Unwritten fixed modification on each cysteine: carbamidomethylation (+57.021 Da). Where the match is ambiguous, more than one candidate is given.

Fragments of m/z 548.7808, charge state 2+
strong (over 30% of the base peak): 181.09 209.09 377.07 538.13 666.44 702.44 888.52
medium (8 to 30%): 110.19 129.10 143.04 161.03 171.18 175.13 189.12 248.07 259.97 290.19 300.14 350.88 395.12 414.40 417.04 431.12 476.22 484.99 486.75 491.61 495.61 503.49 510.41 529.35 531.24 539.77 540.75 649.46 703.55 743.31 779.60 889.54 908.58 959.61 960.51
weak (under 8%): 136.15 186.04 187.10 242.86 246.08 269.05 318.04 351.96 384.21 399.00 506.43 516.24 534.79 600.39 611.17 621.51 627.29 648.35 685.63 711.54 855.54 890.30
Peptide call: HAWPEISTR (99%)
Molecular formula: C49H73N15O14; Precursor error: +0.8 ppm; Cleavages seen: 5 of 8; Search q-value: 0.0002
Peak labels: 175.13 is y1 | 476.22 is y4 | 702.44 is y6 | 888.52 is y7 | 959.61 is y8 | 209.09 is b2 | 395.12 is b3 | 621.51 is b5 | 377.07 is b3-H2O | 181.09 is a2 | 539.77 is precursor-H2O++ | 703.55 is y6 M+1 | 889.54 is y7 M+1 | 960.51 is y8 M+1

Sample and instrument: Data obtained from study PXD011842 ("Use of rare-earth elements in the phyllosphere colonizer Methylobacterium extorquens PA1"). organism=Methylorubrum extorquens PA1. Sample details: strain: PA1; material: bacterial cells; setting: in planta (Arabidopsis thaliana phyllosphere). Protein digestion was performed with trypsin. The mass spectrometer used was Orbitrap Fusion, with HCD as the fragmentation method. Fragments were measured at unit resolution, so match them within 0.5 m/z.